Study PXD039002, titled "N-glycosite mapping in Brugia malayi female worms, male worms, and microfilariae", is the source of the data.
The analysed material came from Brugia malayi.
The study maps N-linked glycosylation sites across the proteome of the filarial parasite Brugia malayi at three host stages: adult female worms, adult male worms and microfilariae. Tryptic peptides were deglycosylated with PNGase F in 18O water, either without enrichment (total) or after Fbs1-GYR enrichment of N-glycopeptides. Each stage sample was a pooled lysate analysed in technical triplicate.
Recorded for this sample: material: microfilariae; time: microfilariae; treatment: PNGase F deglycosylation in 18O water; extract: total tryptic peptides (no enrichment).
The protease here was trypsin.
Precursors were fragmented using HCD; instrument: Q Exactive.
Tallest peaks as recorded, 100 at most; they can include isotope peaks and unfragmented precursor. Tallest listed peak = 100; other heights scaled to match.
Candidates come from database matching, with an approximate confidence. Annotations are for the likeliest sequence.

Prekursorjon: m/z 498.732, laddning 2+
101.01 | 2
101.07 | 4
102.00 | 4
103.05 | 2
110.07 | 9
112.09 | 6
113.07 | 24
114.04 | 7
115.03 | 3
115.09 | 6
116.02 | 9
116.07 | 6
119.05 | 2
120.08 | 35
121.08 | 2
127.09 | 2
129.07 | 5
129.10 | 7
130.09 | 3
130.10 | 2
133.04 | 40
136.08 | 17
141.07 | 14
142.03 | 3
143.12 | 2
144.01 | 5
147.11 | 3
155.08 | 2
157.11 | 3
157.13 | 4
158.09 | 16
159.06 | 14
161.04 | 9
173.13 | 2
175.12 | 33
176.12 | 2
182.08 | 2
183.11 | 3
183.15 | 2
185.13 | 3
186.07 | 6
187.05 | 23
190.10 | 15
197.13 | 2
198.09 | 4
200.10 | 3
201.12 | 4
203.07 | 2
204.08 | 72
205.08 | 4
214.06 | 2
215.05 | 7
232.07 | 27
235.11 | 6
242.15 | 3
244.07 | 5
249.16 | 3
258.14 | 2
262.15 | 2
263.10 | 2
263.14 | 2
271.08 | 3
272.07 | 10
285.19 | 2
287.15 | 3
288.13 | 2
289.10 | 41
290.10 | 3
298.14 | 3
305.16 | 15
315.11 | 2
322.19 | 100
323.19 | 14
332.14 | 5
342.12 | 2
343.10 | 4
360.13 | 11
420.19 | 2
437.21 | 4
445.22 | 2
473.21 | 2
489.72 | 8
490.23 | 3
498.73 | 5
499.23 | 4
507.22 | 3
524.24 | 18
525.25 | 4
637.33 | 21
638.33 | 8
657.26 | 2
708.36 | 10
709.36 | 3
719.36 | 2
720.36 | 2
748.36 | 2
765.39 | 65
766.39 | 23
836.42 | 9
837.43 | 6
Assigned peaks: [(175.12, "y1 +R"), (322.19, "y2 +F"), (437.21, "y3 +D"), (524.24, "y4 +S"), (637.33, "y5 +I"), (708.36, "y6 +A"), (765.39, "y7 +G"), (836.42, "y8 +A"), (232.07, "b2 +C[+57.0215]A"), (289.10, "b3 +G"), (360.13, "b4 +A"), (473.21, "b5 +I"), (157.11, "y1-H2O"), (158.09, "y1-NH3"), (305.16, "y2-NH3"), (420.19, "y3-NH3"), (507.22, "y4-NH3"), (748.36, "y7-NH3"), (214.06, "b2-H2O"), (271.08, "b3-H2O"), (342.12, "b4-H2O"), (657.26, "b7-H2O"), (133.04, "a1"), (204.08, "a2"), (332.14, "a4"), (445.22, "a5"), (489.72, "precursor-H2O++"), (498.73, "precursor++"), (101.07, "AG-CO internal"), (129.07, "AG internal"), (157.13, "AI-CO internal"), (173.13, "IS-CO internal"), (183.11, "IS-H2O internal"), (185.13, "AI internal"), (200.10, "AGA internal"), (201.12, "IS internal"), (203.07, "SD internal"), (235.11, "DF-CO internal"), (242.15, "GAI internal"), (263.10, "DF internal"), (112.09, "Imm-R-NH3"), (120.08, "Imm-F"), (121.08, "Imm-F isotope"), (176.12, "y1 isotope"), (205.08, "a2 isotope"), (290.10, "b3 isotope"), (323.19, "y2 isotope"), (490.23, "precursor-H2O++ isotope"), (499.23, "precursor++ isotope"), (525.25, "y4 isotope"), (638.33, "y5 isotope"), (709.36, "y6 isotope"), (766.39, "y7 isotope"), (837.43, "y8 isotope")]
Proposed sequence: C[+57.0215]AGAISDFR
Certainty: near certain
Calculated monoisotopic mass: 995.4495 Da
Matched intensity: 72%
Cleavages seen: 8 of 8
Neutral mass: 995.449 Da